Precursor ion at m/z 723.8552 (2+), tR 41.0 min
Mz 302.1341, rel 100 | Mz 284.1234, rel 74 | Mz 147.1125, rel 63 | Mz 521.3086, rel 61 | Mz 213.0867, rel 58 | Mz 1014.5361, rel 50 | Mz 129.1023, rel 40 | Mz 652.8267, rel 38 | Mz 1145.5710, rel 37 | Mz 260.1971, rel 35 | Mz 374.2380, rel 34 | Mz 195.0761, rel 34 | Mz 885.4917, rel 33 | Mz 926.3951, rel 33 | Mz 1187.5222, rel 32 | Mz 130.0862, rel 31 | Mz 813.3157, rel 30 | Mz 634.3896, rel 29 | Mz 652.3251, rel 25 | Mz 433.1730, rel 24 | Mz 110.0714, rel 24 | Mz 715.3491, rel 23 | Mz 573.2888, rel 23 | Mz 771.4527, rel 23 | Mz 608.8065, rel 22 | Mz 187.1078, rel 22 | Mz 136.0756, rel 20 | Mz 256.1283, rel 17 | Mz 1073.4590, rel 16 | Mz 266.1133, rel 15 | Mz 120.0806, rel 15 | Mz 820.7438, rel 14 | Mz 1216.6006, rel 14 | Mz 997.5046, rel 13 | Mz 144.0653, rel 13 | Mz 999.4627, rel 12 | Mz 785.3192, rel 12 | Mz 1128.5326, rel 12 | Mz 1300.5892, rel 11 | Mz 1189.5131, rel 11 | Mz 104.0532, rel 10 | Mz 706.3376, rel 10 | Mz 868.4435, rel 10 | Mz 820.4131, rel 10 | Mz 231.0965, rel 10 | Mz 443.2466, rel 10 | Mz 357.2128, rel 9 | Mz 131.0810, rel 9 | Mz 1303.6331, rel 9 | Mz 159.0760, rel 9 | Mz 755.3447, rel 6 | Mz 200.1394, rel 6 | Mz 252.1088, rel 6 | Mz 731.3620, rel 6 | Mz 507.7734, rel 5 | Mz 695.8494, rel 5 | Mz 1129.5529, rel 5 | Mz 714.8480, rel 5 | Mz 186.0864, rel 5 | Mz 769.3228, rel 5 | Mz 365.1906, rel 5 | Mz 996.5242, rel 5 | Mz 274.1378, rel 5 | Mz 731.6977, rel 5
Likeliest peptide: (+42.01)-TSAMENHLFNLK, 99%
Monoisotopic mass: 1445.6973 Da | Precursor error: -1.0 ppm | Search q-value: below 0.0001 | Protein match: Charged multivesicular body protein 1b (NEZAVI_LOCUS870, A0A9P0E201) | Protein positions: 2-13 | Protein's organism: Nezara viridula
Matched peaks:
ion	m/z
M immonium	104.0532
H immonium	110.0714
F immonium	120.0806
y1-H2O+	129.1023
y1-NH3+	130.0862
int SA-CO	131.0810
b1+	144.0653
y1+	147.1125
int SA	159.0760
b2-H2O+	213.0867
b2+	231.0965
int NH	252.1088
y2+	260.1971
a3+	274.1378
b3-H2O+	284.1234
b3+	302.1341
y3-NH3+	357.2128
int NHL	365.1906
y3+	374.2380
b4+	433.1730
y7++	443.2466
y8++	507.7734
y4+	521.3086
y9++	573.2888
y10++	608.8065
y5+	634.3896
y11++	652.3251
y11++ isotope	652.8267
precursor-H2O++	714.8480
precursor-NH3++	715.3491
y6+	771.4527
a7+	785.3192
b7+	813.3157
y7+	885.4917
b8+	926.3951
y8-H2O+	996.5242
y8-NH3+	997.5046
y8+	1014.5361
b9+	1073.4590
y9-NH3+	1128.5326
y9+	1145.5710
b10+	1187.5222
y10+	1216.6006
b11+	1300.5892
y11+	1303.6331

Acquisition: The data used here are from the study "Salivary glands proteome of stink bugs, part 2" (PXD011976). The sample was sourced from Nezara viridula. Experimental condition: material: salivary glands; sex and stage: mature female; extract: soluble protein extract, trypsin digest. For digestion, trypsin was used. Spectra were acquired on Q Exactive Plus.